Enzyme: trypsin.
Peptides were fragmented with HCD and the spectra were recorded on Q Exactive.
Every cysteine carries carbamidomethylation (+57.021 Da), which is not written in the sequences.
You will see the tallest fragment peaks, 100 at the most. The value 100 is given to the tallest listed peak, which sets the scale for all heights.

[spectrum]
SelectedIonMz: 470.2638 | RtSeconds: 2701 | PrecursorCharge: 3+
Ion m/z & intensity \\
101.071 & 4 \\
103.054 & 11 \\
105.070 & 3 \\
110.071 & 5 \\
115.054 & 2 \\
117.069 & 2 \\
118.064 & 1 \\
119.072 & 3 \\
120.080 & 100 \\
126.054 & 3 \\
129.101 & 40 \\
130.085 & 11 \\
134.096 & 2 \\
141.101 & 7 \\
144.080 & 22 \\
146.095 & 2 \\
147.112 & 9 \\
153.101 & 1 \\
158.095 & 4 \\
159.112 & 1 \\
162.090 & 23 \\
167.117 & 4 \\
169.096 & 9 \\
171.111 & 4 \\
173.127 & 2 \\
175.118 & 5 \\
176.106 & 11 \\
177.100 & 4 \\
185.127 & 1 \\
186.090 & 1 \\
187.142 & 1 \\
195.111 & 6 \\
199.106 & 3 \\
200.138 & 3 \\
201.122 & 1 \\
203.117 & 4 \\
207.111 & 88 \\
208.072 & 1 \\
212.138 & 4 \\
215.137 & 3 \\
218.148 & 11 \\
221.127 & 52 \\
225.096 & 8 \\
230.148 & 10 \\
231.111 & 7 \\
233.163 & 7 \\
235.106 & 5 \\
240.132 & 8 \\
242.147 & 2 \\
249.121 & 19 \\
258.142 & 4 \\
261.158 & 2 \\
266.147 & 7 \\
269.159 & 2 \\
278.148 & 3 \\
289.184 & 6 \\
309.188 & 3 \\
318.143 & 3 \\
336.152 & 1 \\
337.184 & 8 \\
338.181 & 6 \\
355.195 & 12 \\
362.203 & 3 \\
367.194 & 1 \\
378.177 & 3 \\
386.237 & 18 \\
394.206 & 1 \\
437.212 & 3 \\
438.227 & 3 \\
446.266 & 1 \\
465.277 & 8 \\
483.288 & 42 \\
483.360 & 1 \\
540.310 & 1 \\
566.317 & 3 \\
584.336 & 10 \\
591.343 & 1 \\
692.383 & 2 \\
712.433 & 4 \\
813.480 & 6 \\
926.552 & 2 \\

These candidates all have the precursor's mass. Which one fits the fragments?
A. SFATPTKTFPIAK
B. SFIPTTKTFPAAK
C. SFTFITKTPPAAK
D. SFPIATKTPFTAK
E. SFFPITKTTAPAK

SFTFITKTPPAAK, listed as C. How many b and y ions does each candidate match? 4 for A, 5 for B, 12 for C, 3 for D and 4 for E.

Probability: 0.99
Ion assignments:
y1	147.112
y2	218.148
y3	289.184
y4	386.237
y5	483.288
y5++	242.147
y6	584.336
y7	712.433
y8	813.480
y9	926.552
b2	235.106
b3	336.152
y1-H2O	129.101
y1-NH3	130.085
y2-H2O	200.138
y2-NH3	201.122
y6-H2O	566.317
b3-H2O	318.143
a2	207.111
internal PA-CO	141.101
internal PP-CO	167.117
internal PA	169.096
internal TP-CO	171.111
internal IT-CO	187.142
internal PP	195.111
internal TP	199.106
internal TK-H2O	212.138
internal IT	215.137
internal FT-CO	221.127
internal TK	230.148
internal FT-H2O	231.111
internal FI-CO	233.163
internal PAA	240.132
internal FT	249.121
internal FI	261.158
internal PPA	266.147
internal PPAA	337.184
internal TFI	362.203
internal TPPA	367.194
imm F	120.080